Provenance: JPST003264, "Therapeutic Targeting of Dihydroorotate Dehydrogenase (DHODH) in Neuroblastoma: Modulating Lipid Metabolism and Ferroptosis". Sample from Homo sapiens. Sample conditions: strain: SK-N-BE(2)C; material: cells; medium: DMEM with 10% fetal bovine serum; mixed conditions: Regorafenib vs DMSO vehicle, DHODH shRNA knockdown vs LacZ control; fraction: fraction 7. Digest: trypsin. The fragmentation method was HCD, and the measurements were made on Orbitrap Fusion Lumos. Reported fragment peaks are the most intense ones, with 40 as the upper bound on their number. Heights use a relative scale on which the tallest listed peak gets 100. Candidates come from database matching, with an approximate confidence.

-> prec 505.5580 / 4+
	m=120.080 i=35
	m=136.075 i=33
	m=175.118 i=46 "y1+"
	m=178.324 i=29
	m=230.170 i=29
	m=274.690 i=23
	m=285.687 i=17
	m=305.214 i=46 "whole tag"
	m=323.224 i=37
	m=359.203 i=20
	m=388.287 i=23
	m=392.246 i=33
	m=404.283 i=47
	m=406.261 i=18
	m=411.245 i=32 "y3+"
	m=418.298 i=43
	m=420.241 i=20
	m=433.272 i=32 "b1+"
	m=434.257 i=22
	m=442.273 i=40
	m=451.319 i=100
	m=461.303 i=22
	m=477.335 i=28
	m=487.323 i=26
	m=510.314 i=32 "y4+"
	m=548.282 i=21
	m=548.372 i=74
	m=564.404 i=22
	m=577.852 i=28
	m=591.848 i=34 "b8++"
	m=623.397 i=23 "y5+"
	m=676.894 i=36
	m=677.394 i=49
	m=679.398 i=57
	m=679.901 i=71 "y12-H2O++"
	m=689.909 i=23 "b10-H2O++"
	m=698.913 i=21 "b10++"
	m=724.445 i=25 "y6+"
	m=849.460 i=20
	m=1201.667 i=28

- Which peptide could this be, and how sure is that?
  (+304.21)-QPLARPNTLTLVHVR
Conf.: very strong